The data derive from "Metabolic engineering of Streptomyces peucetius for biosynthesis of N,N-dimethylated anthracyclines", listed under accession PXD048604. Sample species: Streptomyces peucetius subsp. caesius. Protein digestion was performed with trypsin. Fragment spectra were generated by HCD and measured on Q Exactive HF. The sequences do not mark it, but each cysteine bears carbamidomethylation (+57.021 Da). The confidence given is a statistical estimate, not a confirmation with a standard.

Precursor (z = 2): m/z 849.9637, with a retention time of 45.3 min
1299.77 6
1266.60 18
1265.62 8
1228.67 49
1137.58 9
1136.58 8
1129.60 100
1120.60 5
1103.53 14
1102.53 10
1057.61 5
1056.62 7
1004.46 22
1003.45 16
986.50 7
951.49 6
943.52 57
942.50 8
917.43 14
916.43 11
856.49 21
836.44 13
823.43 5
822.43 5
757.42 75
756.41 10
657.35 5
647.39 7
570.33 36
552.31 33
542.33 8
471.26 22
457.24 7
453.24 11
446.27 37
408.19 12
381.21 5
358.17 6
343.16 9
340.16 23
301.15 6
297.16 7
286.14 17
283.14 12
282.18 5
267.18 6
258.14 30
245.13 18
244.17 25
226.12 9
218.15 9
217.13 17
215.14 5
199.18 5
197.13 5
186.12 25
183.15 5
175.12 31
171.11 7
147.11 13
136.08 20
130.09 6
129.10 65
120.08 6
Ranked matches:
1. IGDGKVWSVPVDTAVR (confident, 99%)
Modifications: none
Calculated mass: 1697.9101 Da
Mass error: +1.6 ppm
Backbone bonds with an ion: 10 of 15
Protein match: Nitrogen regulatory protein P-II (OGH68_26505, A0ABY6ICD7)
Protein's organism: Streptomyces peucetius
Observed mass: 1697.913 Da
Residues whose order the peaks leave open: I1-G2, P10-D12, T13-V15
Peak identities:
1299.77 6 <unassigned>
1266.60 18 <unassigned>
1265.62 8 <unassigned>
1228.67 49 <y11>
1137.58 9 <unassigned>
1136.58 8 <unassigned>
1129.60 100 <y10>
1120.60 5 <unassigned>
1103.53 14 <unassigned>
1102.53 10 <unassigned>
1057.61 5 <unassigned>
1056.62 7 <unassigned>
1004.46 22 <unassigned>
1003.45 16 <unassigned>
986.50 7 <unassigned>
951.49 6 <unassigned>
943.52 57 <y9>
942.50 8 <b9>
917.43 14 <unassigned>
916.43 11 <unassigned>
856.49 21 <y8>
836.44 13 <unassigned>
823.43 5 <unassigned>
822.43 5 <unassigned>
757.42 75 <y7>
756.41 10 <b7>
657.35 5 <unassigned>
647.39 7 <unassigned>
570.33 36 <b6>
552.31 33 <b6-H2O>
542.33 8 <a6>
471.26 22 <b5>
457.24 7 <unassigned>
453.24 11 <b5-H2O>
446.27 37 <y4>
408.19 12 <unassigned>
381.21 5 <unassigned>
358.17 6 <internal-GDGK>
343.16 9 <b4>
340.16 23 <unassigned>
301.15 6 <internal-DGK>
297.16 7 <unassigned>
286.14 17 <b3>
283.14 12 <unassigned>
282.18 5 <unassigned>
267.18 6 <unassigned>
258.14 30 <a3>
245.13 18 <unassigned>
244.17 25 <unassigned>
226.12 9 <unassigned>
218.15 9 <unassigned>
217.13 17 <unassigned>
215.14 5 <unassigned>
199.18 5 <unassigned>
197.13 5 <internal-VP>
186.12 25 <internal-GK>
183.15 5 <unassigned>
175.12 31 <y1>
171.11 7 <b2>
147.11 13 <unassigned>
136.08 20 <unassigned>
130.09 6 <unassigned>
129.10 65 <unassigned>
120.08 6 <unassigned>